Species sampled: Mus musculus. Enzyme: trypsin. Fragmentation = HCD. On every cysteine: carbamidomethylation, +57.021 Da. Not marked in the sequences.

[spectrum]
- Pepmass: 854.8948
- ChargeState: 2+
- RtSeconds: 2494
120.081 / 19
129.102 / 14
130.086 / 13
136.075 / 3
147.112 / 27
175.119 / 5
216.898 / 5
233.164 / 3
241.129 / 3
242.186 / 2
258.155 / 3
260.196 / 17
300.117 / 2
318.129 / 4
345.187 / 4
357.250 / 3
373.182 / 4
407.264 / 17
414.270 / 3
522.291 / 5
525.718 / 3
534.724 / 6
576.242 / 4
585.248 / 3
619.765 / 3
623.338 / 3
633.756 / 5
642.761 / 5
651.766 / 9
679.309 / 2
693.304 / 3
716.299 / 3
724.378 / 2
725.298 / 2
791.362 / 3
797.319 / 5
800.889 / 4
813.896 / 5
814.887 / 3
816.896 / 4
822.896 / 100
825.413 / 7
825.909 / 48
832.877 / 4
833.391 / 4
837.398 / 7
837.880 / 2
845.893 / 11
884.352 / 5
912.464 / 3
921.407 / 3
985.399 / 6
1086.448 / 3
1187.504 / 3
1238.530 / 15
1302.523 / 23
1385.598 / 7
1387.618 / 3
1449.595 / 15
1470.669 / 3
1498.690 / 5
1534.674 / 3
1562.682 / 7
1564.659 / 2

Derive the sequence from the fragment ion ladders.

Charge 2+ and m/z 854.8948 put the neutral mass of the precursor at 1707.775 Da.

For the y series, read from the C-terminus and start from water plus a proton (19.018):
y1 147.112: +128.094 = K
y2 260.196: +113.084 = L/I
y3 407.264: +147.068 = F
y4 522.291: +115.027 = D
y5 623.338: +101.047 = T
y ion 912.464: +289.126 = a stretch of undetermined residues
Gap between the last y ion and the whole peptide (MH+): 796.32 = a stretch of undetermined residues

Stepping through the b ions from the N-terminus, beginning from a proton (1.007):
b2 258.155: +257.148 = perhaps E + K, or R + T (order unknown)
b3 373.182: +115.027 = D
b ion 797.319: +424.137 = a stretch of undetermined residues
b ion 884.352: +87.033 = S
b ion 985.399: +101.047 = T
b ion 1086.448: +101.049 = T
b ion 1187.504: +101.056 = T
b ion 1302.523: +115.019 = D
b ion 1449.595: +147.072 = F
b ion 1562.682: +113.087 = L/I
How far from the last b ion to MH+ minus water? 128.09 = K

Reading, N- to C-terminus: [257.148]D[424.137]STTTDFLK (unresolved stretches are given as masses). Read L as L or I.

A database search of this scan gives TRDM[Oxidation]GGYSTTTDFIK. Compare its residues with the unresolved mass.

Gap 257.148 -> TR (257.149)
Gap 424.137 -> M[Oxidation]GGY (424.142)
Calculated mass 1707.777 Da; observed 1707.775 Da.

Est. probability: 0.99
What each peak is: 120.081 -> immonium F, 129.102 -> y1-H2O+, 130.086 -> y1-NH3+, 136.075 -> immonium Y, 147.112 -> y1+, 241.129 -> b2-NH3+, 242.186 -> y2-H2O+, 258.155 -> b2+, 260.196 -> y2+, 300.117 -> int(TTD-H2O), 318.129 -> int(TTD), 345.187 -> a3+, 373.182 -> b3+, 407.264 -> y3+, 522.291 -> y4+, 534.724 -> b10-H2O++, 585.248 -> b11-H2O++, 623.338 -> y5+, 642.761 -> b12-H2O++, 651.766 -> b12++, 716.299 -> b13-H2O++, 725.298 -> b13++, 797.319 -> b7+, 822.896 -> prec-CH4SO++, 845.893 -> prec-H2O++, 884.352 -> b8+, 912.464 -> y8+, 921.407 -> b9-CH4SO+, 985.399 -> b9+, 1086.448 -> b10+, 1187.504 -> b11+, 1238.530 -> b12-CH4SO+, 1302.523 -> b12+, 1385.598 -> b13-CH4SO+, 1449.595 -> b13+, 1534.674 -> a14+, 1562.682 -> b14+